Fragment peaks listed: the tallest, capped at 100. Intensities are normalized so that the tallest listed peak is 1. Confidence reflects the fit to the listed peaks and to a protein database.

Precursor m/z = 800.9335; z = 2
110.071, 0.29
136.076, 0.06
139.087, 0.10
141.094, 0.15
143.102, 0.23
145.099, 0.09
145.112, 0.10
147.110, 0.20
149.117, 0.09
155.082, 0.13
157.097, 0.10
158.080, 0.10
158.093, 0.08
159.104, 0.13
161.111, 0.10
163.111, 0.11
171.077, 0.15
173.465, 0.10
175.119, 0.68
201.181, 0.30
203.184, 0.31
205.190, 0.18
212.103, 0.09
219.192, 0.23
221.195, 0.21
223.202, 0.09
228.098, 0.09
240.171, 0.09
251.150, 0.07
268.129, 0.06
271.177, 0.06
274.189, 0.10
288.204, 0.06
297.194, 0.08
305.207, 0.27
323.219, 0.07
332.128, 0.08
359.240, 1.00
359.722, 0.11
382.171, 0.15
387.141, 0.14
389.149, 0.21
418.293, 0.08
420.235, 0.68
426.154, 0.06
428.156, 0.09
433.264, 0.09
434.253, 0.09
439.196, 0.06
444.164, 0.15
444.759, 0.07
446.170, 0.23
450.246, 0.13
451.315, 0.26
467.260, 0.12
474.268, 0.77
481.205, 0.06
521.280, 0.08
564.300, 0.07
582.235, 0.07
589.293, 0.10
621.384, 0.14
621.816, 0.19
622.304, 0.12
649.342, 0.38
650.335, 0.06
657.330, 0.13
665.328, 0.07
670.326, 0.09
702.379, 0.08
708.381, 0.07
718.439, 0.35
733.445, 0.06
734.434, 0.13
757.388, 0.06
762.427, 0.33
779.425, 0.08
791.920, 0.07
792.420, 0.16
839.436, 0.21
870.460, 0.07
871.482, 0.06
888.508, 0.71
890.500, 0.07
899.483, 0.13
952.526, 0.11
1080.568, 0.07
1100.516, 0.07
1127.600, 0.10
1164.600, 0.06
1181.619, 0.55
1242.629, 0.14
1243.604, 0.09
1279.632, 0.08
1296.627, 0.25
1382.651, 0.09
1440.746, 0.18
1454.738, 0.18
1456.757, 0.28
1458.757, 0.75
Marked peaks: y(1) +R at 175.119 | y(2) +L at 288.204 | y(3) +A at 359.240 | y(4) +D at 474.268 | y(5) +D at 589.293 | y(6) +L at 702.379 | y(7) +H at 839.436 | y(8) +I at 952.526 | y(9) +Q at 1080.568 | y(10) +T at 1181.619 | b(1) +(itraq8)-D at 420.235 | b(2) +T at 521.280 | b(3) +Q at 649.342 | b(4) +I at 762.427 | b(5) +H at 899.483 | b(5) 2+ at 450.246 | b(7) +LD at 1127.600 | b(7) 2+ at 564.300 | b(8) +D at 1242.629 | b(8) 2+ at 621.816 | b(9) 2+ +A at 657.330 | y(1)-NH3 at 158.093 | y(2)-NH3 at 271.177 | y(10)-NH3 at 1164.600 | b(9)-NH3 at 1296.627 | a(4) at 734.434 | precursor-H2O 2+ at 791.920 | precursor-NH3 2+ at 792.420 | int IH at 251.150 | int HLDD at 481.205 | imm H at 110.071
Candidate peptides:
1. (itraq8)-DTQIHLDDALR [35%]
2. (itraq8)-DTQLHLDDAIR [30%]
3. (itraq8)-DTQLHLDDALR [30%]
Measured neutral mass: 1599.852 Da

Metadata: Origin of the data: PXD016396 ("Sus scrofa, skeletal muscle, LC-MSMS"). The origin of the sample is Sus scrofa domesticus. Weaned piglets were fed a control diet (1.31% lysine), a lysine-deficient diet (0.83%), or a lysine-deficient diet followed by rescue with the control level, to test whether satellite cells and the mTORC1 pathway mediate lysine-driven muscle growth. Longissimus dorsi muscle from day 28 was analysed by 8-plex iTRAQ proteomics, with the three diet groups multiplexed in each run. Sample details: run type: fraction series; strain: Duroc x Landrace x Large White crossbred; material: longissimus dorsi skeletal muscle; multiplexed diets: control (1.31% lysine), lysine deficiency (0.83% lysine), lysine rescue, pooled reference; fraction: 8. The sample was digested using trypsin. Spectra were acquired by HCD fragmentation; the instrument was Orbitrap Fusion.